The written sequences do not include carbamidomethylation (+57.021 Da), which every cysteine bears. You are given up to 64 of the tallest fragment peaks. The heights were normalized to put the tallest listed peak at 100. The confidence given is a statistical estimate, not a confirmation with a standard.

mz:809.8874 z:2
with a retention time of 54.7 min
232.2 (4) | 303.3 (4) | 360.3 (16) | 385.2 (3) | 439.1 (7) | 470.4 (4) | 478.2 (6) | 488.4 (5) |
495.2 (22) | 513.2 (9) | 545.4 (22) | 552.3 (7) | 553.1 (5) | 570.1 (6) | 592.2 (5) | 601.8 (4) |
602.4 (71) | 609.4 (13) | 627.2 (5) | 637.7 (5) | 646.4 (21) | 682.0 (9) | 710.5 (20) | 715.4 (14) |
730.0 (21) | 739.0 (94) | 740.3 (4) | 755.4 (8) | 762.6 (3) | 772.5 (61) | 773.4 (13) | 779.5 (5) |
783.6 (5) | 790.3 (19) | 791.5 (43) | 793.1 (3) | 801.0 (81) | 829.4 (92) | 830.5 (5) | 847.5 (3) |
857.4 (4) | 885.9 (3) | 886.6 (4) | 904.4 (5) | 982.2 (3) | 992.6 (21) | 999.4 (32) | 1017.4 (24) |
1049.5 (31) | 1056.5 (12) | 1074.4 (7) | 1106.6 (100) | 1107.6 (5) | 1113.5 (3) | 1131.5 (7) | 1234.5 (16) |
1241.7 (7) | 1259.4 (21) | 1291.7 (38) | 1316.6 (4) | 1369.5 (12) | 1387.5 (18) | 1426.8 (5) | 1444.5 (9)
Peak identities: 232.2 (y2 +GR) | 303.3 (y3 +A) | 360.3 (y4 +G) | 488.4 (y5 +Q) | 545.4 (y6 +G) | 602.4 (y7 +G) | 715.4 (y8 +L) | 772.5 (y9 +G) | 829.4 (y10 +G) | 992.6 (y11 +Y) | 1049.5 (y12 +G) | 1106.6 (y13 +G) | 1234.5 (y14 +Q) | 1291.7 (y15 +G) | 646.4 (y15^2) | 682.0 (y16^2 +A) | 710.5 (y17^2 +G) | 739.0 (y18^2 +G) | 385.2 (b6) | 513.2 (b7 +Q) | 570.1 (b8 +G) | 627.2 (b9 +G) | 790.3 (b10 +Y) | 847.5 (b11 +G) | 904.4 (b12 +G) | 1017.4 (b13 +L) | 1074.4 (b14 +G) | 1131.5 (b15 +G) | 1259.4 (b16 +Q) | 1316.6 (b17 +G) | 1387.5 (b18 +A) | 1444.5 (b19 +G) | 470.4 (y5-H2O) | 755.4 (y9-NH3) | 495.2 (b7-H2O) | 552.3 (b8-H2O) | 553.1 (b8-NH3) | 609.4 (b9-H2O) | 886.6 (b12-H2O) | 999.4 (b13-H2O) | 1056.5 (b14-H2O) | 1113.5 (b15-H2O) | 1241.7 (b16-H2O) | 1369.5 (b18-H2O) | 1426.8 (b19-H2O) | 801.0 (parent-H2O^2) | 1107.6 (y13+i)
Candidates:
#1 AAGGAGQGGYGGLGGQGAGR (0.99)
Modifications: none
Elemental formula: C65H103N25O24
Theoretical neutral mass: 1617.7608 Da
Mass error: -0.3 ppm
Intensity explained: 88%
Measured neutral mass: 1617.760 Da

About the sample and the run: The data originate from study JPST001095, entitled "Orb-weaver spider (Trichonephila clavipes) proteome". The material is from Trichonephila clavipes. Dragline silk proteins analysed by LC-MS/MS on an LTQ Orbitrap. Sample conditions: material: dragline silk. The proteins had been digested by trypsin. Instrument used: LTQ Orbitrap. Fragment tolerance: 0.5 m/z.